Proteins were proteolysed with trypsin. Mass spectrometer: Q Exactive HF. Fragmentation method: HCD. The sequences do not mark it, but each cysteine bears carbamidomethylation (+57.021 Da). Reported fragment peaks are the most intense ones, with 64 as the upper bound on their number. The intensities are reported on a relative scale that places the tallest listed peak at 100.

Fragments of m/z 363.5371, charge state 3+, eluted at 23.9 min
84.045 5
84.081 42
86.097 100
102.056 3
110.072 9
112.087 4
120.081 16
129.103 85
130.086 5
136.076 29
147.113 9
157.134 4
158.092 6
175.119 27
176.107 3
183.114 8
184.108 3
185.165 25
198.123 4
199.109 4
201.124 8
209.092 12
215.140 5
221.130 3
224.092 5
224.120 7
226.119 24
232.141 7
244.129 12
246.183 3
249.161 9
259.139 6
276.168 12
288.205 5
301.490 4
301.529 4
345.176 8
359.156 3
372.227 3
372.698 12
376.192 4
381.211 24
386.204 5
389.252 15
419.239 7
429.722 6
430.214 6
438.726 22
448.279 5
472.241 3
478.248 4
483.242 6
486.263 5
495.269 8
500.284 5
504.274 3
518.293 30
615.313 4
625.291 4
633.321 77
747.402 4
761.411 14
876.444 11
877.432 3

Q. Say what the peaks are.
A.
175.12 y1
276.17 y2
389.25 y3
518.29 y4
633.32 y5
761.41 y6
381.21 y6^2
876.44 y7
438.73 y7^2
495.27 y8^2
158.09 y1-NH3
259.14 y2-NH3
372.23 y3-NH3
500.28 y4-H2O
615.31 y5-H2O
372.70 y6-NH3^2
429.72 y7-H2O^2
430.21 y7-NH3^2
486.26 y8-H2O^2
185.17 a2
215.14 int. LT
244.13 int. DK
359.16 int. DKD
472.24 int. LDKD
84.05 Imm-E-H2O
84.08 Imm-K-NH3
86.10 Imm-L/I
102.06 Imm-E
112.09 Imm-R-NH3

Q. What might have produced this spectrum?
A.
1) VLDKDELTR, 0.99

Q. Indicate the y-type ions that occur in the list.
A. y1, y2, y3, y4, y5, y6, y7 and y8.

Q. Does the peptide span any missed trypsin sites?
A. 1: after K4.

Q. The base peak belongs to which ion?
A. The signal at m/z 86.097 corresponds to Imm-L/I, namely the immonium ion of leucine or isoleucine.